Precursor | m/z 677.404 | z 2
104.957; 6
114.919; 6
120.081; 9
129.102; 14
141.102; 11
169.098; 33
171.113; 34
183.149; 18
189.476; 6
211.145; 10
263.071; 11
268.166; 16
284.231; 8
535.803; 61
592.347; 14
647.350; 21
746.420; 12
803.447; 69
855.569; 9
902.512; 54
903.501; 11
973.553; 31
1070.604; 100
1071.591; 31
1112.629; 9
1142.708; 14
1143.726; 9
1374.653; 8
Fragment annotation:
- y5, 647.350
- y6, 746.420
- y7, 803.447
- y8, 902.512
- y9, 973.553
- y10, 1070.604
- y10(2+), 535.803
- y11(2+), 592.347
- b2, 171.113
- int. PA-28, 141.102
- int. PA, 169.098
- int. LP-28, 183.149
- int. LP, 211.145
- int. PAV, 268.166
Peptide candidates:
* VALPAVGVLDMLR, probability 99%
Theoretical neutral mass: 1352.7850 Da
Cleavages seen: 7 of 12
Protein match: prolyl oligopeptidase (Celly_1179, F0RG41)
Location: 575-587
Organism: Cellulophaga lytica
Order not shown by the fragments: V1-A2, L9-R13

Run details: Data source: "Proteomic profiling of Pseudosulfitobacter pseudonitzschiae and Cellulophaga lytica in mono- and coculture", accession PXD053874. The study covers Cellulophaga lytica and Pseudosulfitobacter pseudonitzschiae. Experimental condition: material: cells from agar colonies; medium: RMAR agar (1.2% agar). The proteins underwent trypsin digestion. The spectra come from Orbitrap Exploris 480, and fragmentation was by HCD.